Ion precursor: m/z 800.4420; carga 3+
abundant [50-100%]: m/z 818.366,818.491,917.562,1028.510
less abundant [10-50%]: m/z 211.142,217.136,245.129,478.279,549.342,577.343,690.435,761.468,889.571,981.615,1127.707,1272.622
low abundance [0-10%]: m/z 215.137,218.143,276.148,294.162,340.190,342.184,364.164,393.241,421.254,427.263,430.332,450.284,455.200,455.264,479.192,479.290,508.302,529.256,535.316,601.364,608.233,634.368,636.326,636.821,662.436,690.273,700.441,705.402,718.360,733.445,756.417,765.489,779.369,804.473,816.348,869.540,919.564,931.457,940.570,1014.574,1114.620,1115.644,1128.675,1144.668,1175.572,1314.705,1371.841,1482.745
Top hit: AIVHGVIAGVPIPFPIPIEDGC(cam)K, 99%
Chemical formula: C112H179N27O29S; Monoisotopic mass: 2398.3083 Da; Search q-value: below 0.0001; Protein: NPC intracellular cholesterol transporter 2 (NPC2, C1BHY0); Location: 73-95; Species: Oncorhynchus mykiss; Observed mass: 2398.304 Da
Fragment assignments:
217.136	int(PF-CO)
245.129	int(PF)
342.184	int(PFP)
364.164	y3+
421.254	b4+
450.284	b10-H2O++
455.264	int(PIPF)
478.279	b5+
479.192	y4+
577.343	b6+
608.233	y5+
636.821	y11++
662.436	a7+
690.435	b7+
761.468	b8+
818.366	y7+
818.491	b9+
917.562	b10+
931.457	y8+
1028.510	y9+
1127.707	b12+
1175.572	y10+
1272.622	y11+
1371.841	b14+
1482.745	y13+

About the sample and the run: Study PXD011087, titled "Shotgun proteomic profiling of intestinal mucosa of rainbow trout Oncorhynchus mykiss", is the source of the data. Source organism: Oncorhynchus mykiss. The sample was digested using trypsin. Acquisition instrument: TripleTOF 5600.